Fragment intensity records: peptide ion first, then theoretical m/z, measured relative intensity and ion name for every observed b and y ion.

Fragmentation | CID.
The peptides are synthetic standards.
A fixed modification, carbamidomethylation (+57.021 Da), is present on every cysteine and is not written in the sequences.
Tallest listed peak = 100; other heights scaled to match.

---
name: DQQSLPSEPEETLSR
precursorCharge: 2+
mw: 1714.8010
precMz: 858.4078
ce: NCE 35
mass_to_charge: [372.151,459.183,572.267,736.865,800.894,831.421,885.395,960.463,1047.495,1144.548,1257.632,1344.664]
RelativeIntensity: [2,2,13,4,1,17,5,2,1,100,4,3]
label: ["b3+","b4+","b5+","y13++","y14++","y7+","b8+","y8+","y9+","y10+","y11+","y12+"]

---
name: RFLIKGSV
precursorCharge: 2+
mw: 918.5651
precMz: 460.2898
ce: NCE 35
mass_to_charge: [205.118,252.163,262.140,304.177,358.234,382.239,390.235,401.750,417.261,503.319,530.345,616.403,658.440,715.461,763.471,802.493]
RelativeIntensity: [13,2,11,3,25,8,33,90,21,12,94,4,100,17,6,5]
label: ["y2+","y5++","y3+","b2+","b6++","y7++","y4+","b7++","b3+","y5+","b4+","y6+","b5+","b6+","y7+","b7+"]

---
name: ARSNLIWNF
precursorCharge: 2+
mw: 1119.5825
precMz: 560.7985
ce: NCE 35
mass_to_charge: [166.086,228.146,280.129,421.238,429.220,466.208,478.259,542.305,579.293,655.389,841.468,893.452,955.511]
RelativeIntensity: [2,2,22,6,2,64,34,21,10,100,45,2,13]
label: ["y1+","b2+","y2+","b7++","b4+","y3+","b8++","b5+","y4+","b6+","b7+","y7+","b8+"]

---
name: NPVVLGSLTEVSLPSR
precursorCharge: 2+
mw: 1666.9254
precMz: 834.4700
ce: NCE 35
mass_to_charge: [311.171,359.204,410.240,472.288,523.324,559.320,580.345,658.388,667.377,728.922,777.448,780.461,787.431,881.509,888.479,1001.563,1010.552,1088.595,1109.620,1145.616,1196.652,1258.700,1309.736,1357.769,1406.789,1493.821]
RelativeIntensity: [9,100,16,79,15,50,9,26,8,2,3,11,19,11,40,13,12,16,57,53,70,27,47,10,1,2]
label: ["b3+","y3+","b4+","y4+","b5+","y5+","b6+","y6+","b7+","y14++","y15++","b8+","y7+","b9+","y8+","y9+","b10+","y10+","b11+","y11+","b12+","y12+","b13+","y13+","b14+","b15+"]

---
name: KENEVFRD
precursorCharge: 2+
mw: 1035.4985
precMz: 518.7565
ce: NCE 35
mass_to_charge: [258.145,290.146,372.188,437.214,452.238,501.230,536.283,600.299,665.325,747.367,779.368,908.411]
RelativeIntensity: [7,9,2,35,33,19,42,9,19,7,91,100]
label: ["b2+","y2+","b3+","y3+","b7++","b4+","y4+","b5+","y5+","b6+","y6+","y7+"]

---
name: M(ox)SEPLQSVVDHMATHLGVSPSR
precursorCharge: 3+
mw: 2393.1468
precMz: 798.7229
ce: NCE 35
mass_to_charge: [235.075,364.117,426.738,446.236,545.304,578.301,602.326,620.287,646.830,685.808,702.313,704.344,715.410,721.326,753.878,771.850,789.345,840.379,846.928,852.469,888.413,896.921,910.957,925.432,953.516,967.499,974.966,987.482,1016.026,1018.482,1024.553,1067.009,1080.547,1102.509,1110.525,1124.063,1155.594,1239.567,1292.653,1370.608]
RelativeIntensity: [2,6,2,3,2,2,11,1,4,3,3,7,10,1,10,11,14,4,16,3,4,9,5,3,4,4,2,2,100,2,6,1,6,1,1,4,2,2,2,2]
label: ["b2+","b3+","y8++","y4+","y5+","y11++","y6+","b11++","y12++","b12++","b6+","y13++","y7+","b13++","y14++","b14++","b7+","b15++","y16++","y8+","b8+","b16++","y17++","b17++","y9+","y18++","b18++","b9+","y19++","b19++","y10+","b20++","y20++","b10+","b21++","y21++","y11+","b11+","y12+","b12+"]

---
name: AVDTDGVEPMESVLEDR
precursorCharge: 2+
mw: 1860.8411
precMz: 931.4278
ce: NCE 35
mass_to_charge: [290.146,387.187,419.188,502.214,532.273,559.236,631.341,658.304,718.373,787.347,788.862,846.375,847.416,895.909,978.456,1015.440,1075.509,1144.483,1204.551,1231.515,1303.620,1330.583,1360.641,1443.667,1475.668,1572.710,1687.737]
RelativeIntensity: [2,1,3,5,7,4,3,20,9,32,6,6,4,2,1,3,100,5,75,1,5,4,15,4,6,4,2]
label: ["y2+","b4+","y3+","b5+","y4+","b6+","y5+","b7+","y6+","b8+","y14++","y15++","y7+","y16++","y8+","b10+","y9+","b11+","y10+","b12+","y11+","b13+","y12+","b14+","y13+","b15+","b16+"]

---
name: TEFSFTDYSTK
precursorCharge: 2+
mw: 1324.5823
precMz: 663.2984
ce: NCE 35
mass_to_charge: [231.098,248.160,335.193,378.166,465.198,498.256,548.253,612.266,613.283,713.314,714.330,828.341,861.399,948.431,991.404,1078.436,1095.499]
RelativeIntensity: [28,1,5,11,7,9,14,6,13,3,33,5,26,44,3,6,100]
label: ["b2+","y2+","y3+","b3+","b4+","y4+","y9++","b5+","y5+","b6+","y6+","b7+","y7+","y8+","b8+","b9+","y9+"]

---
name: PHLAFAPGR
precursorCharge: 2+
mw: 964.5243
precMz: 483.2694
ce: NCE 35
mass_to_charge: [175.119,200.619,232.140,235.119,309.672,329.193,348.203,366.214,367.703,396.214,400.230,419.240,434.743,547.299,566.309,618.336,637.346,731.420,734.398,791.420,868.479]
RelativeIntensity: [5,1,1,100,2,13,17,2,2,2,22,22,46,40,13,74,15,96,2,2,2]
label: ["y1+","y4++","y2+","b2+","y6++","y3+","b3+","y7++","b7++","b8++","y4+","b4+","y8++","y5+","b5+","y6+","b6+","y7+","b7+","b8+","y8+"]

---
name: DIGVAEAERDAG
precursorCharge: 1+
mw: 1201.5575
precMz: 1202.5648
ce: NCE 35
mass_to_charge: [418.204,618.284,818.364,917.432,941.469,974.454,1056.496,1087.538,1127.533]
RelativeIntensity: [3,8,2,1,8,3,18,100,2]
label: ["y4+","y6+","y8+","y9+","b9+","y10+","b10+","y11+","b11+"]

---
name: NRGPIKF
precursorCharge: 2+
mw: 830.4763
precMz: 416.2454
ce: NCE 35
mass_to_charge: [166.086,252.663,271.151,294.181,328.173,333.706,359.224,407.265,504.318,538.310,561.340,666.405]
RelativeIntensity: [7,2,4,13,1,5,1,18,1,100,2,16]
label: ["y1+","y4++","b2+","y2+","b3+","b6++","y6++","y3+","y4+","b5+","y5+","b6+"]

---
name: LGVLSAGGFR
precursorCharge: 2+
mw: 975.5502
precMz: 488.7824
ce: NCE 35
mass_to_charge: [171.113,175.119,270.181,322.187,354.195,379.209,383.265,403.730,432.240,436.230,470.297,507.267,541.334,594.299,598.356,655.377,707.383,802.446,806.452,863.473]
RelativeIntensity: [5,3,32,4,2,10,20,15,5,49,38,38,16,100,5,3,59,2,7,8]
label: ["b2+","y1+","b3+","y2+","y7++","y3+","b4+","y8++","y9++","y4+","b5+","y5+","b6+","y6+","b7+","b8+","y7+","b9+","y8+","y9+"]

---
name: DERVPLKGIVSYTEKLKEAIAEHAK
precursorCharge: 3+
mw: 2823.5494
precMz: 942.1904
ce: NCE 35
mass_to_charge: [355.209,401.178,484.251,500.246,554.330,555.289,619.367,668.373,679.377,683.888,710.383,739.410,794.422,815.944,838.478,858.470,859.460,868.452,895.500,908.994,915.012,979.060,996.547,1008.584,1043.581,1079.099,1107.652,1109.631,1135.641,1163.162,1171.160,1194.684,1212.697,1235.681,1237.726,1290.747,1304.211,1339.729,1357.747,1366.769,1467.817,1587.838]
RelativeIntensity: [21,21,14,21,7,29,14,29,7,14,21,43,29,14,21,71,29,79,14,14,57,57,79,14,43,43,29,71,64,21,50,7,29,100,29,7,29,14,7,14,14,14]
label: ["y3+","b3+","y4+","b4+","b10++","y5+","y11++","y6+","b12++","y12++","b6+","y7+","b14++","y14++","b7+","b15++","y15++","y8+","b8+","y16++","b16++","b17++","y9+","b9+","b18++","b19++","b10+","y10+","b20++","y21++","b21++","b11+","y22++","b22++","y11+","y23++","b23++","b24++","b12+","y12+","y13+","b14+"]